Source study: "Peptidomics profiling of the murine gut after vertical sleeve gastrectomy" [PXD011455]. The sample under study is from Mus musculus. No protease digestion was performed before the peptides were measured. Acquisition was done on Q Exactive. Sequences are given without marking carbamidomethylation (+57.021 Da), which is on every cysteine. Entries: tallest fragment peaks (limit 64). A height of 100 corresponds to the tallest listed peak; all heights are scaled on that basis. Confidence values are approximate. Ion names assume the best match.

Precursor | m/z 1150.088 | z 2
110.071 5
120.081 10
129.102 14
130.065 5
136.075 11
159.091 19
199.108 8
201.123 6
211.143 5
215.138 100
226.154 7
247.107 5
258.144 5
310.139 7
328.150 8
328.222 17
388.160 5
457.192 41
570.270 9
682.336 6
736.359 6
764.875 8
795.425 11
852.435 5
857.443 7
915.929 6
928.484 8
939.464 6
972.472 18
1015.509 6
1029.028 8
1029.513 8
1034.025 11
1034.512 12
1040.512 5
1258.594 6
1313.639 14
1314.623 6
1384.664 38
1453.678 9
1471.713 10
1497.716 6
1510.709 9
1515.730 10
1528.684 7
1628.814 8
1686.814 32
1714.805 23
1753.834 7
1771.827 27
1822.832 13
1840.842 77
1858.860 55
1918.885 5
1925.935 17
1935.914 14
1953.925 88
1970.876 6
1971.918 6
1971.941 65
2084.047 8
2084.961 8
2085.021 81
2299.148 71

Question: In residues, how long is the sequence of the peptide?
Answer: Residue count: 22.

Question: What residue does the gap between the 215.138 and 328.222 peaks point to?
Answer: Here the gap is 113.084, a match for leucine or isoleucine (L/I) with its residue mass of 113.084.

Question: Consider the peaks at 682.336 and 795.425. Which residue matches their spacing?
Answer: It works out to 113.089, which fits leucine or isoleucine (L/I) (residue mass 113.084).

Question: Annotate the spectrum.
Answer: 159.091: W immonium; 199.108: b2; 201.123: internal SI; 211.143: internal IP; 215.138: y2; 226.154: internal PK; 258.144: internal LGS; 310.139: b3-H2O; 328.150: b3; 328.222: y3; 388.160: internal SGWG; 457.192: b4; 682.336: b6; 736.359: b14²⁺; 764.875: b15²⁺; 795.425: b7; 852.435: b8; 939.464: b9; 1034.025: b20-H2O²⁺; 1034.512: b20-NH3²⁺; 1040.512: b10; 1313.639: b12; 1384.664: b13; 1453.678: b14-H2O; 1471.713: b14; 1510.709: b15-H2O; 1686.814: a16; 1714.805: b16; 1753.834: b17-H2O; 1771.827: b17; 1840.842: b18-H2O; 1858.860: b18; 1953.925: b19-H2O; 1971.941: b19; 2084.047: y20-NH3; 2085.021: b20; 2299.148: prec

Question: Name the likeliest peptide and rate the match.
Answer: PTEEPKLGSTCLASGWGSIIPV 0.99

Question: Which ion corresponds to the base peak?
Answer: m/z 215.138 is y2: the last 2 residues (PV), charge 1+.

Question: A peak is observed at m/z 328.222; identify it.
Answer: The identity of the m/z 328.222 peak is y3: the last 3 residues (IPV), charge 1+.

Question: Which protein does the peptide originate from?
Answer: Kallikrein 1-related peptidase b1 (Klk1b1, P00755), residues 142 to 163.